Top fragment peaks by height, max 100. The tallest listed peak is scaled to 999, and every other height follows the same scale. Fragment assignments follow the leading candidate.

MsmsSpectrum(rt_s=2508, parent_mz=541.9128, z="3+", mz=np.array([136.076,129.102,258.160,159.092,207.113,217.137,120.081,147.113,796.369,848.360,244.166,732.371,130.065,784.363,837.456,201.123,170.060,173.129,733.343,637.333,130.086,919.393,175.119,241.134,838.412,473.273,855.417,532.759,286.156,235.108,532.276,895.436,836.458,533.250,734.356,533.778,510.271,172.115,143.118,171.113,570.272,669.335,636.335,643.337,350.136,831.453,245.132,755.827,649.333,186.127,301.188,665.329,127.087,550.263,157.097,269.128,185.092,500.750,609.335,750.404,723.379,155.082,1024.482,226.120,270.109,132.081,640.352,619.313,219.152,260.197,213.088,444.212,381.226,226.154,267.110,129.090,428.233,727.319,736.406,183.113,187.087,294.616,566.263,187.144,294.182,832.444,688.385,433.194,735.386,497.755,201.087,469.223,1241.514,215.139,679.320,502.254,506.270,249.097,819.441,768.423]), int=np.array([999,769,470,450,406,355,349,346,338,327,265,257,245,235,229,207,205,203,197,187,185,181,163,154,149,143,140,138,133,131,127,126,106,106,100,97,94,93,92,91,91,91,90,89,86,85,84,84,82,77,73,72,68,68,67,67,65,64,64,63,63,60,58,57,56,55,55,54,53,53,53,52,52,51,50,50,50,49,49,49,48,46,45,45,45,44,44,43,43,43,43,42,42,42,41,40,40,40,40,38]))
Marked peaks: 147.113 -> y(1); 244.166 -> y(2); 381.226 -> y(3); 510.271 -> y(4); 609.335 -> y(5); 723.379 -> y(6); 838.412 -> y(7); 1024.482 -> y(8); 1241.514 -> y(10); 727.319 -> y(12)^2; 755.827 -> y(13)^2; 171.113 -> b(2); 129.102 -> y(1)-H2O; 130.086 -> y(1)-NH3; 226.154 -> y(2)-H2O; 143.118 -> a(2); 159.092 -> imm. W
Candidates:
  LGPN[+0.9840]GC[+57.0215]WDNVEHPK | fairly confident, 95%
PTMs: deamidation on N4 and carbamidomethylation on C6
Bonds covered: 11 of 13
Protein: N-acetylmuramoyl-L-alanine amidase (pglyrp2, A0A8P4G1N3)
Position in protein: 176-189
Protein's organism: Dicentrarchus labrax
Observed mass: 1622.717 Da

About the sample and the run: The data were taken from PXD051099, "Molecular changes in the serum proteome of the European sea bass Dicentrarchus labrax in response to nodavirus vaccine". The sample is from Dicentrarchus labrax. The sample: material: blood serum. Digestion of the proteins employed trypsin. The instrument in this experiment was Orbitrap Exploris 480.